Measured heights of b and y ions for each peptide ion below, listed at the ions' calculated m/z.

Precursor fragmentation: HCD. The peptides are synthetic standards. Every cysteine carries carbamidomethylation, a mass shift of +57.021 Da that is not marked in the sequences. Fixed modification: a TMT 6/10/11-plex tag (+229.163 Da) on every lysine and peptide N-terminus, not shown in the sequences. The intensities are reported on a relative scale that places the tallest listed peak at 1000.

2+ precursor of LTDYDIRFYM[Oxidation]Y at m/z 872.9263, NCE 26
mz 343.254 abund 100 b1
mz 559.329 abund 300 b3
mz 837.419 abund 1000 b5
mz 908.433 abund 600 y6

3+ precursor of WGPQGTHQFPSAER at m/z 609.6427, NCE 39
mz 175.119 abund 450 y1
mz 280.145 abund 60 y5²⁺
mz 304.162 abund 30 y2
mz 375.199 abund 50 y3
mz 416.250 abund 240 b1
mz 462.231 abund 110 y4
mz 473.271 abund 530 b2
mz 486.238 abund 80 y8²⁺
mz 497.259 abund 210 b7²⁺
mz 559.283 abund 1000 y5
mz 561.288 abund 320 b8²⁺
mz 570.324 abund 20 b3
mz 634.822 abund 60 b9²⁺
mz 677.829 abund 30 y12²⁺
mz 698.382 abund 200 b4
mz 706.352 abund 690 y6
mz 726.865 abund 20 b11²⁺
mz 755.404 abund 290 b5
mz 834.410 abund 430 y7
mz 856.451 abund 420 b6
mz 971.469 abund 100 y8
mz 993.510 abund 60 b7
mz 1072.517 abund 20 y9
mz 1121.569 abund 10 b8
mz 1129.538 abund 40 y10

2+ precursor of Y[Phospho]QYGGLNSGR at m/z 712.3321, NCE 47
mz 175.119 abund 1000 y1
mz 232.140 abund 350 y2
mz 319.172 abund 350 y3
mz 433.215 abund 210 y4
mz 473.200 abund 840 b1
mz 546.299 abund 100 y5
mz 601.258 abund 690 b2
mz 603.321 abund 120 y6
mz 660.342 abund 240 y7
mz 764.322 abund 150 b3
mz 821.343 abund 210 b4
mz 823.406 abund 100 y8
mz 878.365 abund 410 b5
mz 951.464 abund 70 y9
mz 991.449 abund 40 b6
mz 1105.492 abund 20 b7
mz 1249.545 abund 40 b9

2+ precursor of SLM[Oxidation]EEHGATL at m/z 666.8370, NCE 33
mz 233.150 abund 100 y2
mz 317.202 abund 30 b1
mz 430.286 abund 40 b2
mz 486.737 abund 560 b6²⁺
mz 498.267 abund 150 y5
mz 515.247 abund 1000 b7²⁺
mz 550.766 abund 820 b8²⁺
mz 577.322 abund 50 b3
mz 601.290 abund 280 b9²⁺
mz 627.310 abund 30 y6
mz 706.364 abund 100 b4
mz 835.407 abund 240 b5
mz 972.466 abund 40 b6

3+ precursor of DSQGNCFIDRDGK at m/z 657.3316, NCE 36
mz 345.197 abund 420 b1
mz 352.716 abund 1000 y4²⁺
mz 376.276 abund 100 y1
mz 432.229 abund 100 b2
mz 433.297 abund 650 y2
mz 548.324 abund 370 y3
mz 560.288 abund 200 b3
mz 617.309 abund 80 b4
mz 704.425 abund 160 y4
mz 705.854 abund 220 y10²⁺
mz 731.352 abund 290 b5
mz 769.349 abund 360 b11²⁺
mz 813.399 abund 1000 y12²⁺
mz 819.452 abund 70 y5
mz 891.383 abund 240 b6
mz 1038.451 abund 270 b7
mz 1266.562 abund 420 b9

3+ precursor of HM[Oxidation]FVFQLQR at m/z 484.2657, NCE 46
mz 175.119 abund 250 y1
mz 184.118 abund 200 b1²⁺
mz 257.636 abund 290 b2²⁺
mz 303.178 abund 60 y2
mz 331.170 abund 20 b3²⁺
mz 367.229 abund 1000 b1
mz 416.262 abund 90 y3
mz 514.265 abund 200 b2
mz 544.320 abund 90 y4
mz 661.333 abund 30 b3
mz 691.389 abund 170 y5
mz 790.457 abund 30 y6
mz 937.525 abund 10 y7

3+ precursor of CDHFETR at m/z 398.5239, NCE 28
mz 175.119 abund 300 y1
mz 276.167 abund 490 y2
mz 276.642 abund 90 y4²⁺
mz 321.647 abund 790 b3²⁺
mz 345.172 abund 290 y5²⁺
mz 390.201 abund 110 b1
mz 395.181 abund 150 b4²⁺
mz 405.209 abund 660 y3
mz 459.702 abund 140 b5²⁺
mz 505.228 abund 650 b2
mz 510.226 abund 80 b6²⁺
mz 552.278 abund 1000 y4
mz 642.287 abund 350 b3

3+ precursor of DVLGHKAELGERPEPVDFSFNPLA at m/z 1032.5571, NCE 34
mz 203.139 abund 308 y2
mz 300.192 abund 1000 y3
mz 345.197 abund 585 b1
mz 414.235 abund 92 y4
mz 444.266 abund 338 b2
mz 554.848 abund 231 b6²⁺
mz 557.350 abund 292 b3
mz 590.366 abund 108 b7²⁺
mz 614.371 abund 169 b4
mz 654.887 abund 323 b8²⁺
mz 711.429 abund 108 b9²⁺
mz 739.940 abund 46 b10²⁺
mz 751.430 abund 123 b5
mz 804.461 abund 154 b11²⁺
mz 882.512 abund 215 b12²⁺
mz 995.560 abund 277 b14²⁺
mz 1093.620 abund 62 b16²⁺
mz 1108.688 abund 77 b6
mz 1151.134 abund 846 b17²⁺
mz 1179.725 abund 31 b7
mz 1224.668 abund 92 b18²⁺
mz 1268.184 abund 200 b19²⁺
mz 1308.768 abund 77 b8
mz 1341.718 abund 108 b20²⁺
mz 1376.237 abund 62 y23²⁺
mz 1398.740 abund 523 b21²⁺
mz 1488.748 abund 31 y13